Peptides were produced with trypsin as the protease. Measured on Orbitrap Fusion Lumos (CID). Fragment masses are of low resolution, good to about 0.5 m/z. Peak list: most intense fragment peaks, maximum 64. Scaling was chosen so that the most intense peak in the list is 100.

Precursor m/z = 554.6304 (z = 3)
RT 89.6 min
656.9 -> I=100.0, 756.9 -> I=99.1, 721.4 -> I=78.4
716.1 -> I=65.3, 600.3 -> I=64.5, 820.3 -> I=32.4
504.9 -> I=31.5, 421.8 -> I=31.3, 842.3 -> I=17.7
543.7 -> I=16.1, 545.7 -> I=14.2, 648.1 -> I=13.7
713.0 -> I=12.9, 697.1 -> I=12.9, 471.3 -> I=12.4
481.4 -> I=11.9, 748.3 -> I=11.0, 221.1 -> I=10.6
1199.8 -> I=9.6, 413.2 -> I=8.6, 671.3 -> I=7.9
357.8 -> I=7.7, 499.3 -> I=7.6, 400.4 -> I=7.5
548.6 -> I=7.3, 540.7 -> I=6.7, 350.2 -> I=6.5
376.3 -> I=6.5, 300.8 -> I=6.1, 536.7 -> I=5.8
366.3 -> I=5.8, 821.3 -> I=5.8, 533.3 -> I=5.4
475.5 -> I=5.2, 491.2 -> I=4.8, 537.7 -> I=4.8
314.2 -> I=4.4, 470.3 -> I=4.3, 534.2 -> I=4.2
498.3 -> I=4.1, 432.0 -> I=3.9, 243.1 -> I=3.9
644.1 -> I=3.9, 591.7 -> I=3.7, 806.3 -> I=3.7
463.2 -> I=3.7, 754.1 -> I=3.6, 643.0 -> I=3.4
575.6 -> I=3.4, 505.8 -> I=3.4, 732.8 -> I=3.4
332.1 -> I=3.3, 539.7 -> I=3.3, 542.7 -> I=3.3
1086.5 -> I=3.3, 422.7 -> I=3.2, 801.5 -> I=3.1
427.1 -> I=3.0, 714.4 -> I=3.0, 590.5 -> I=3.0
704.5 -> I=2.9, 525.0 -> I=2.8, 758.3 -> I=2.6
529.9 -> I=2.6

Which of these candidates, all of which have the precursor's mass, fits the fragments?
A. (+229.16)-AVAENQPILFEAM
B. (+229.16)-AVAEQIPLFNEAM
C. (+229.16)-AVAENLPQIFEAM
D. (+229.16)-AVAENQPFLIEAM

Final answer: D, (+229.16)-AVAENQPFLIEAM. The matched b and y ions number 9 for A, 7 for B, 7 for C and 12 for D.

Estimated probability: 0.99
Peaks accounted for:
221.1,y_2
332.1,y_3-H2O
350.2,y_3
400.4,b_2
413.2,b_6-H2O++ or b_6-NH3++
421.8,b_6++
463.2,y_4
470.3,b_7++
471.3,b_3
543.7,b_8++
600.3,b_4 or b_9++
648.1,b_10-H2O++
656.9,b_10++
714.4,b_5
721.4,b_11++
748.3,b_12-H2O++ or b_12-NH3++
756.9,b_12++
820.3,y_7
821.3,y_7 M+1
842.3,b_6
1086.5,b_8
1199.8,b_9